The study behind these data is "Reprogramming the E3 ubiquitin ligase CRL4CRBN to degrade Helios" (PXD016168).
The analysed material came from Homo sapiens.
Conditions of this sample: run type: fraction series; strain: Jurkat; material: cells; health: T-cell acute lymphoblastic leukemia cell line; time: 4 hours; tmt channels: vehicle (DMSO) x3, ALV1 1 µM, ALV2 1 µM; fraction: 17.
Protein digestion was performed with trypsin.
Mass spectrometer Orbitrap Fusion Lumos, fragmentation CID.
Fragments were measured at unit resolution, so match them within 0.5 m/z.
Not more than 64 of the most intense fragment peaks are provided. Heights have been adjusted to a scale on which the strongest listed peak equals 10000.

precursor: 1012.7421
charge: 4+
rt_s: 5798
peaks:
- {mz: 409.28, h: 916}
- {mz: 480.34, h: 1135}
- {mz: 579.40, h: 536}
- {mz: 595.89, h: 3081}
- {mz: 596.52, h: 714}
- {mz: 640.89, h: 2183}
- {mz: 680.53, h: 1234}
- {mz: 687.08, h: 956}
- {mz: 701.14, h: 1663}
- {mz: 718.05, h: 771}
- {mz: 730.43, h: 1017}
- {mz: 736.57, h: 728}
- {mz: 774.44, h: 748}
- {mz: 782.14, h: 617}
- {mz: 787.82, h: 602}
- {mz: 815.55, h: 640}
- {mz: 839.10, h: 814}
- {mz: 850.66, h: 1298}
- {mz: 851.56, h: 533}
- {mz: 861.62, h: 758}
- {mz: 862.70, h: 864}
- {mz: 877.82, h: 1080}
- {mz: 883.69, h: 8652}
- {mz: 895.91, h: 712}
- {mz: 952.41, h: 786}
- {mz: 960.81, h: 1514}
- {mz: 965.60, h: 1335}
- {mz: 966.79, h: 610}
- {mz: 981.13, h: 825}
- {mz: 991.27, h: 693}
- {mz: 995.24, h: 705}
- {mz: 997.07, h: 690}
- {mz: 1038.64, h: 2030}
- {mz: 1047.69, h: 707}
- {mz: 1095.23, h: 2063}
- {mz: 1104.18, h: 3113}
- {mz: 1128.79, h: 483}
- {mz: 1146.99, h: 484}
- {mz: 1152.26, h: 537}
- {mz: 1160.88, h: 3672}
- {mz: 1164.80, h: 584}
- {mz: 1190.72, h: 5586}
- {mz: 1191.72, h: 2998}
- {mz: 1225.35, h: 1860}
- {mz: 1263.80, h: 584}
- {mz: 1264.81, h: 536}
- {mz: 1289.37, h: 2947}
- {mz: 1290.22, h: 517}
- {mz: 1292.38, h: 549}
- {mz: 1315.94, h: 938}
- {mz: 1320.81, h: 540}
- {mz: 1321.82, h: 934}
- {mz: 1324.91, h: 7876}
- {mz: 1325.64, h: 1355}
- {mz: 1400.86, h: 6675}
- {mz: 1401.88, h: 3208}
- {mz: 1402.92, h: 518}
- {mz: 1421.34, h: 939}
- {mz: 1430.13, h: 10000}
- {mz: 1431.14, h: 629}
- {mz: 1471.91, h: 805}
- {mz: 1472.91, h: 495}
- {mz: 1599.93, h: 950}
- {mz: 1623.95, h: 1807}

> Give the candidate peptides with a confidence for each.
[+229.1629]-AQNNSAHGDYM[+15.9949]QNNESSLIEQAPIPQDGLTVAPHR (99%)

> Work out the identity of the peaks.
1430.13 -> b24 2+, 1324.91 -> b22 2+, 1400.86 -> y13, 1190.72 -> y11, 1160.88 -> b19 2+, 1401.88 -> y13 M+1, 1104.18 -> b18 2+, 595.89 -> y11 2+, 1191.72 -> y11 M+1, 1289.37 -> b21 2+, 1095.23 -> b18-H2O 2+, 1038.64 -> b17-H2O 2+, 1225.35 -> b20 2+, 701.14 -> y13 2+, 960.81 -> b15 2+, 965.60 -> y9, 850.66 -> y8, 680.53 -> y6, 480.34 -> y4, 1599.93 -> y15, 1315.94 -> b22-H2O 2+, 409.28 -> y3, 839.10 -> b13 2+, 1471.91 -> y14, 718.05 -> b11 2+, 736.57 -> y14 2+, 895.91 -> b14 2+, 1047.69 -> b17 2+, 815.55 -> b6, 782.14 -> b12 2+, 966.79 -> y9 M+1, 579.40 -> y5, 851.56 -> y8 M+1, 1472.91 -> y14 M+1

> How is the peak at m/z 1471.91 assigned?
Peak m/z 1471.91 -> y14: the last 14 residues (APIPQDGLTVAPHR), charge 1+.

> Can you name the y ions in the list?
y3, y4, y5, y6, y8, y9, y11, y13, y14 and y15.